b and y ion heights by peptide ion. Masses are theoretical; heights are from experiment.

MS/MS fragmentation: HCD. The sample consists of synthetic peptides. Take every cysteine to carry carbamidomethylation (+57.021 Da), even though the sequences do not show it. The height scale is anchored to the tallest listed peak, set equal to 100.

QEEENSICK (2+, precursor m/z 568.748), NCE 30
147.113	51	y1
258.108	12	b2
307.143	100	y2
420.228	12	y3
507.260	12	y4
621.302	56	y5
750.345	44	y6
879.388	61	y7

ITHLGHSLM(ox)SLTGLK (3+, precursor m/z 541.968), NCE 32
147.113	88	y1
215.139	41	b2
260.197	11	y2
317.218	25	y3
330.185	26	b6++
352.198	45	b3
373.701	39	b7++
383.212	7	y7++
418.266	26	y4
430.243	14	b8++
439.754	7	y8++
465.282	8	b4
483.270	24	y9++
503.761	11	b9++
522.303	6	b5
531.350	11	y5
547.277	32	b10++
551.800	18	y10++
580.311	35	y11++
618.382	54	y6
636.853	67	y12++
654.342	6	b12++
659.362	11	b6
682.853	12	b13++
705.382	100	y13++
746.394	14	b7
755.906	73	y14++
765.417	73	y7
878.502	17	y8
965.534	29	y9
1102.593	7	y10
1159.614	17	y11
1272.698	6	y12

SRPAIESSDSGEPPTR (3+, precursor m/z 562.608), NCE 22
235.640	42	y4++
244.140	10	b2
327.682	6	b6++
371.198	3	b7++
372.188	3	y7++
373.219	2	y3
412.230	2	b4
414.714	4	b8++
470.272	100	y4
472.228	15	b9++
515.744	29	b10++
516.733	9	y10++
525.314	16	b5
544.254	10	b11++
599.315	9	y5
608.776	41	b12++
654.357	24	b6
656.336	33	y6
721.842	3	y14++
741.389	10	b7
743.368	26	y7
828.421	3	b8
858.395	13	y8
943.448	10	b9
945.427	6	y9
1030.480	3	b10
1032.459	2	y10
1087.501	3	b11
1216.544	12	b12

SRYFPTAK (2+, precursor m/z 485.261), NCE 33
147.113	74	y1
218.150	45	y2
244.140	9	b2
319.198	6	y3
326.166	12	b5++
376.690	5	b6++
407.204	12	b3
416.250	20	y4
554.272	100	b4
563.319	4	y5
651.325	3	b5
726.382	6	y6
752.373	52	b6
823.410	36	b7

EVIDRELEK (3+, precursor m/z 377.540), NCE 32
147.113	61	y1
229.118	6	b2
276.155	10	y2
337.695	29	y5++
342.202	1	b3
389.239	7	y3
395.209	100	y6++
451.751	83	y7++
501.285	5	y8++
518.282	3	y4
613.330	1	b5
674.383	4	y5
789.410	16	y6
855.457	2	b7
902.494	1	y7

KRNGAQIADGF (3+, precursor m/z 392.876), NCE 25
166.086	100	y1
223.108	21	y2
264.156	2	b5++
328.185	23	b6++
384.727	41	b7++
420.246	25	b8++
477.759	33	b9++
506.270	32	b10++
655.363	19	b6

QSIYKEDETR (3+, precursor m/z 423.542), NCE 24
175.119	4	y1
216.098	3	b2
260.622	1	y4++
276.167	25	y2
310.674	1	b5++
325.143	1	y5++
329.182	1	b3
375.195	1	b6++
389.190	48	y6++
405.209	18	y3
470.722	100	y7++
497.230	1	b8++
520.236	27	y4
527.264	22	y8++
547.754	1	b9++
570.780	19	y9++
649.279	37	y5
777.374	9	y6
940.437	3	y7

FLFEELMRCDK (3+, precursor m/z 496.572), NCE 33
147.113	9	y1
261.160	17	b2
408.228	1	b3
411.702	4	y6++
422.170	3	y3
476.223	12	y7++
540.744	20	y8++
578.271	5	y4
614.278	100	y9++
670.820	23	y10++
709.312	7	y5
822.396	7	y6
951.439	10	y7
1080.481	4	y8

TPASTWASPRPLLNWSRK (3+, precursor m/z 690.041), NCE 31
147.113	12	y1
199.108	17	b2
270.145	8	b3
357.177	6	b4
458.225	2	b5
633.875	7	y10++
677.391	15	y11++
689.878	41	b13++
690.368	100	y5
712.910	26	y12++
715.341	2	b7
805.949	29	y13++
856.473	31	y14++
899.989	50	y15++
935.508	57	y16++
984.034	8	y17++
1013.589	2	y8

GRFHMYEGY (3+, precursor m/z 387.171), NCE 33
182.081	33	y1
214.130	5	b2
239.103	4	y2
249.632	18	b4++
315.152	14	b5++
361.198	5	b3
396.684	9	b6++
461.205	3	b7++
489.716	2	b8++
498.257	100	b4
629.298	38	b5
792.361	3	b6

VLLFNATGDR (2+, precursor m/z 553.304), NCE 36
175.119	33	y1
213.160	92	b2
290.146	2	y2
326.244	9	b3
347.167	9	y3
390.685	1	y7++
448.215	19	y4
519.252	27	y5
633.295	75	y6
780.363	100	y7
893.448	96	y8
1006.532	12	y9